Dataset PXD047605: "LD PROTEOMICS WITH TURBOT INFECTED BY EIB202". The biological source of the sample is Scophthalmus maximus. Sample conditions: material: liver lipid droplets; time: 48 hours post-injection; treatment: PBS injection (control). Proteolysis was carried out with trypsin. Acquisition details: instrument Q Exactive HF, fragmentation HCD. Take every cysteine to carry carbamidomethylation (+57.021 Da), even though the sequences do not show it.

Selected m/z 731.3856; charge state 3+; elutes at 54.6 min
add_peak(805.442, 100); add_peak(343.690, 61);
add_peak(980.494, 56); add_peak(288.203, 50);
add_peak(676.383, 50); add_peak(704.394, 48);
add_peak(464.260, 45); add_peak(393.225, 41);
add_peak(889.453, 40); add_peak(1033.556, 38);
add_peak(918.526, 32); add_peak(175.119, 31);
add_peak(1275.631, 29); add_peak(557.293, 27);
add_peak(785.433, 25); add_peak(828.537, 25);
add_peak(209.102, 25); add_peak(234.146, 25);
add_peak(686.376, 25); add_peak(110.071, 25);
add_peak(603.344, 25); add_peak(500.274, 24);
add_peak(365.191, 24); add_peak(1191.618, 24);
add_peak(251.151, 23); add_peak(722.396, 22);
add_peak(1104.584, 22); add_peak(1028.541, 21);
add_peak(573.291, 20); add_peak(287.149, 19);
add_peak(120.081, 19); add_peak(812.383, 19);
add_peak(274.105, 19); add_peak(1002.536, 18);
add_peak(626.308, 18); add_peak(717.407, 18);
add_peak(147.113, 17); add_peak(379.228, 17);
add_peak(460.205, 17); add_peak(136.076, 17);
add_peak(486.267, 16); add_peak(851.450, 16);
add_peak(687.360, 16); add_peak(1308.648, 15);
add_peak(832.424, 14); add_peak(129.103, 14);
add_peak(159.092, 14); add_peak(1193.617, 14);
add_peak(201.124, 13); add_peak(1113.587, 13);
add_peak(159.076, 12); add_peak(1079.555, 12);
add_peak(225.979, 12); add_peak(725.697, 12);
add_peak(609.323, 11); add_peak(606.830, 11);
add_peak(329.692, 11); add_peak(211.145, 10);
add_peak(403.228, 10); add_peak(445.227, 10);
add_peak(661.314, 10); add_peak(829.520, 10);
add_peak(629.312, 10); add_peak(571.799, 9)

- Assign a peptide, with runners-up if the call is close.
  AHGGHLLVVN[Deamidated]NVEELDFISK
Reliability: 0.90
Not ruled out: AHGGHLLVVNN[Deamidated]VEELDFISK (0.05)
Same sequence; the site is what is uncertain.

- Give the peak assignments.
  - b(7)++, 343.690
- y(8), 980.494
- y(6)-H2O, 704.394
- b(8)++, 393.225
- b(11)++, 557.293
- b(8), 785.433
- b(2), 209.102
- y(2), 234.146
- b(7), 686.376
- imm(H), 110.071
- b(10)++, 500.274
- GGHL internal, 365.191
- HL internal, 251.151
- y(6), 722.396
- b(6), 573.291
- b(6)++, 287.149
- imm(F), 120.081
- y(1), 147.113
- b(5), 460.205
- y(7), 851.450
- y(11), 1308.648
- y(1)-H2O, 129.103
- y(10), 1193.617
- IS internal, 201.124
- b(11), 1113.587
- y(9), 1079.555
- parent-NH3+++, 725.697
- y(5), 609.323
- b(12)++, 606.830

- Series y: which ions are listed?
  y1, y2, y5, y6, y7, y8, y9, y10 and y11.

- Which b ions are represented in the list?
  b2, b5, b6, b7, b8, b10, b11 and b12.

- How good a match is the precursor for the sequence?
  By calculation the m/z is 731.3831, which means an error of +3.5 ppm.

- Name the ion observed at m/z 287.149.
  It is b(6)++ at m/z 287.149: the first 6 residues (AHGGHL), charge 2+.